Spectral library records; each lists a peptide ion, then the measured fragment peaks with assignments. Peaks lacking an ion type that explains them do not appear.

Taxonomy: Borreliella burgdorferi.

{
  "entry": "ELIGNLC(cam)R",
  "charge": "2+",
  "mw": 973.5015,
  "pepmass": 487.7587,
  "peak_mz": [84.045,86.097,102.055,175.119,215.139,243.134,285.157,318.124,335.151,395.228,448.234,562.277,602.273,619.299,732.383],
  "intensity": [0.052,1.000,0.055,0.154,0.383,0.140,0.060,0.050,0.065,0.057,0.095,0.119,0.079,0.890,0.478],
  "assignment": ["imm. E-H2O","imm. L/I","a1","y1","a2","b2","int(IGN)","y2-NH3","y2","b4-H2O","y3","y4","y5-NH3","y5","y6"]
}
How sure: 99%